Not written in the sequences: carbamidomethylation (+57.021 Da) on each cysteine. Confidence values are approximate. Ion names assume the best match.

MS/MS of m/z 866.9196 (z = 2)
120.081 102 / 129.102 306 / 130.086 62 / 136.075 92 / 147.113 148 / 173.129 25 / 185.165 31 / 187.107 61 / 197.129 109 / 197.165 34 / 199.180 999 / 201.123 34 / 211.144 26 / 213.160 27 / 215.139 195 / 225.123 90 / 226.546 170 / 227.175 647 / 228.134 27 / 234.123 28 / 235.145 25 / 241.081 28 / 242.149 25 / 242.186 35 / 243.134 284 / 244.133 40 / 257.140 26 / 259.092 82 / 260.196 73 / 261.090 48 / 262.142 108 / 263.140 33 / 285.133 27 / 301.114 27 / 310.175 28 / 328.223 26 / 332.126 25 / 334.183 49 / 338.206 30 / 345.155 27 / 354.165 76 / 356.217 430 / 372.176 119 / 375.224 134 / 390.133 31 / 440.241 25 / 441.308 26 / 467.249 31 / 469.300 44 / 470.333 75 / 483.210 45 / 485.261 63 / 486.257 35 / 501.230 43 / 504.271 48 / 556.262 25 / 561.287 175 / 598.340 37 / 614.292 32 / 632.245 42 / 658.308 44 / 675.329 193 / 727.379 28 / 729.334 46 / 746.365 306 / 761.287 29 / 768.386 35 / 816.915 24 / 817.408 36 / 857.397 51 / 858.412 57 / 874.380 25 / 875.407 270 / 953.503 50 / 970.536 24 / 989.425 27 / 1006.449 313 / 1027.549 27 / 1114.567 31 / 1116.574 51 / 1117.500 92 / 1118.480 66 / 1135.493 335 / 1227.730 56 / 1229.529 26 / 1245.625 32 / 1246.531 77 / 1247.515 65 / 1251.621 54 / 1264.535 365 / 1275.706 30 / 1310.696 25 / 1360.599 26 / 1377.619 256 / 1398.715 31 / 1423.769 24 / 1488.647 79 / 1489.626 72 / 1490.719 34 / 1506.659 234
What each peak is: a2 = 199.180, b2 = 227.175, b3 = 356.217, y11 = 1264.535, y10 = 1135.493, y9 = 1006.449, y7 = 746.365, y1-H2O = 129.102, internal IE = 243.134, y8 = 875.407, y12 = 1377.619, y13 = 1506.659, internal IE-CO = 215.139, y6 = 675.329, y5 = 561.287, y1 = 147.113, y3 = 375.224, internal ELE = 372.176, y2 = 262.142, internal IE-H2O = 225.123, internal EE = 259.092, y13-H2O = 1488.647, y11-H2O = 1246.531, internal ELE-H2O = 354.165, y13-NH3 = 1489.626, y11-NH3 = 1247.515, internal IELE = 485.261, y1-NH3 = 130.086, y8-H2O = 857.397, internal EM = 261.090, y7-NH3 = 729.334, y6-NH3 = 658.308, b4 = 469.300, b5 = 598.340, y4-H2O = 486.257, internal EEM = 390.133, b3-H2O = 338.206, internal EE-H2O = 241.081, b6 = 727.379, y9-NH3 = 989.425, internal NGE = 301.114, a4 = 441.308, y12-NH3 = 1360.599, a3 = 328.223, internal MEA = 332.126
Candidate sequences:
1) LIELEEMEANGELDK | high, 99%
Molecular formula: C73H121N17O29S; Calculated monoisotopic mass: 1731.8237 Da; Precursor error: +0.6 ppm; Backbone bonds with an ion: 12 of 14; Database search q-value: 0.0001; Source protein: Small ribosomal subunit protein uS2 (rpsB, H9UEI6); Residues: 114-128; Organism: Fervidobacterium pennivorans

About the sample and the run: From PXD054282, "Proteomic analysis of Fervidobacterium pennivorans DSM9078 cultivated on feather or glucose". Sample organism: Fervidobacterium pennivorans DSM 9078. Sample conditions: strain: DSM 9078; genome: CP003260. Cleaved with trypsin. Acquisition was done on Orbitrap Exploris 480.